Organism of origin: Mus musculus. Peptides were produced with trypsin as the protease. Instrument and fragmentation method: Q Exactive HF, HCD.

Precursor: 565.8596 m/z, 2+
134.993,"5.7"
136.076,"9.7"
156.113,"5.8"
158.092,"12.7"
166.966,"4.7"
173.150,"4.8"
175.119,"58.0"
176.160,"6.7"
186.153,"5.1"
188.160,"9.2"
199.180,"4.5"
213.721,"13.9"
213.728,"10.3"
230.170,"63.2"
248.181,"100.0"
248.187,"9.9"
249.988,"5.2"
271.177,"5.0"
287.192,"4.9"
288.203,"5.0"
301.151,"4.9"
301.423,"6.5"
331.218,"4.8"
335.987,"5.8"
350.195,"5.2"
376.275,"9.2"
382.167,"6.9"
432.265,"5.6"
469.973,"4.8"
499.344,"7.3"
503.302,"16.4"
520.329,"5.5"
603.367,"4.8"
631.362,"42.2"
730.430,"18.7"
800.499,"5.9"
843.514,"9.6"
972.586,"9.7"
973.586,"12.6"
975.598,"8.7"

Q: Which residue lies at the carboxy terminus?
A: Arginine, symbol R.

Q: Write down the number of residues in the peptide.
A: Residues: 8.

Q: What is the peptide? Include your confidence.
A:
- (+229.16)-TTAQVLIR	99%

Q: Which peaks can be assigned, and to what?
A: 175.119 (y1), 288.203 (y2), 800.499 (y7), 331.218 (b1), 432.265 (b2), 503.302 (b3), 631.362 (b4), 730.430 (b5), 843.514 (b6), 158.092 (y1-NH3), 271.177 (y2-NH3), 603.367 (a4), 301.151 (internal TAQ), 230.170 (whole tag)

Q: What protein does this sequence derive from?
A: Aldo-keto reductase family 1 member B1 (Akr1b1, P45376), residues 244 to 251.

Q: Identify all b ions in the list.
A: b1, b2, b3, b4, b5 and b6.

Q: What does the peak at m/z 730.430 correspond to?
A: The peak at m/z 730.430 belongs to b5, i.e. the first 5 residues (TTAQV), charge 1+.